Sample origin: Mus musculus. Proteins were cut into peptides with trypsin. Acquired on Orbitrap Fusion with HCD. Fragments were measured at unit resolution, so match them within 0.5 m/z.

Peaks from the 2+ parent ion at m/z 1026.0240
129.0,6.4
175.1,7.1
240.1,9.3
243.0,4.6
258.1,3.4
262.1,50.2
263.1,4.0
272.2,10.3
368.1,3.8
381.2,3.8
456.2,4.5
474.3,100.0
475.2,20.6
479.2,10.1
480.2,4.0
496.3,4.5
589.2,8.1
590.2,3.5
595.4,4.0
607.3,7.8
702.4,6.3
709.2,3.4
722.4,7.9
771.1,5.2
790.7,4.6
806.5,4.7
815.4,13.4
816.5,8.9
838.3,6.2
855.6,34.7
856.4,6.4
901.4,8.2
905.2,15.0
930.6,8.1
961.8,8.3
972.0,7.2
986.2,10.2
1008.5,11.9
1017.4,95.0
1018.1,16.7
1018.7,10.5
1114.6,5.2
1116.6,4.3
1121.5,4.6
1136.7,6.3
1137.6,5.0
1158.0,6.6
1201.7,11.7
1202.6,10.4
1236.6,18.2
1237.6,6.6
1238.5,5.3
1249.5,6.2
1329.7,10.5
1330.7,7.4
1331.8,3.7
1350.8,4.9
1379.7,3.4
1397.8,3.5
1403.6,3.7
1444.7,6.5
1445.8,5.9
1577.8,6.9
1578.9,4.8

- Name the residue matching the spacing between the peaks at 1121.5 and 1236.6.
  The step is 115.1; aspartate (D) has residue mass 115.0 and matches it.

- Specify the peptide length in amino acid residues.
  18 residues in total.

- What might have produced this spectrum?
  EIVHQDKSLADILDPDSR, 0.99

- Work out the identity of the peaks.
  175.1,y1
243.0,b2
262.1,y2
456.2,y4-H2O
474.3,y4
475.2,y4 isotope
479.2,b4
480.2,b4 isotope
589.2,y5
607.3,b5
702.4,y6
722.4,b6
815.4,y7
816.5,y7 isotope
855.6,y15++
905.2,y16++
930.6,y8
961.8,y17++
1017.4,prec-H2O++
1114.6,y10
1121.5,b10
1201.7,y11
1202.6,y11 isotope
1236.6,b11
1237.6,b11 isotope
1329.7,y12
1330.7,y12 isotope
1577.8,b14
1578.9,b14 isotope